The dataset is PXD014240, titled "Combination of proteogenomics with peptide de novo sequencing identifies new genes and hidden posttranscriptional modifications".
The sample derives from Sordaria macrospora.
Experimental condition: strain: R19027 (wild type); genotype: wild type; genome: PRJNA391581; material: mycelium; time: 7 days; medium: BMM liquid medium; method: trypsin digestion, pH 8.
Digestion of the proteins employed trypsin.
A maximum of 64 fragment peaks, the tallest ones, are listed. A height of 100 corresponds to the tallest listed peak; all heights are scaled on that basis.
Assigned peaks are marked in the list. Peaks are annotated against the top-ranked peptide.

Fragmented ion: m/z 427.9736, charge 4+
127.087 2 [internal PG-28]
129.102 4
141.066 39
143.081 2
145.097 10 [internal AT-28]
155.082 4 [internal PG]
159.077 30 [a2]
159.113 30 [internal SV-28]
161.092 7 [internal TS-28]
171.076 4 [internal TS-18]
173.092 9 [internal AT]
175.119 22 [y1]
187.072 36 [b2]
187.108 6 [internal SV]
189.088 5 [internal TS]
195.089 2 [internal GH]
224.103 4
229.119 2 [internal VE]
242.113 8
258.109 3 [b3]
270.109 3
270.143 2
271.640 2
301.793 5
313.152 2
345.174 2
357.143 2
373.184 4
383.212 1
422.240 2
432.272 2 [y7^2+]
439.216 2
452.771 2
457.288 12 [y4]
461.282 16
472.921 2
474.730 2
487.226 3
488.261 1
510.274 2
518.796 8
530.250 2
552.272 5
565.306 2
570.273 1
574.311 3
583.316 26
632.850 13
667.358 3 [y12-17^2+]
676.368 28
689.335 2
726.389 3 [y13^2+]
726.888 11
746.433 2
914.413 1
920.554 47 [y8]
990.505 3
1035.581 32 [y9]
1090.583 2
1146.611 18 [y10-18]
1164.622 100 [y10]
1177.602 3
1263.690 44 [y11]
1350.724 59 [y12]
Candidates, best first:
#1 ADATSVEDGHLRPGKR, 99%
Mods: none
Elemental formula: C70H117N25O25
Intensity explained: 69%
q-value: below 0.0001
Protein: Vacuolar protein sorting-associated protein 54 C-terminal domain-containing protein (SMACR_03240, A0A8S8ZY22)
Location: 161-176
Species: Sordaria macrospora
Measured neutral mass: 1707.865 Da
Order not shown by the fragments: A1-D2, H10-R12, P13-K15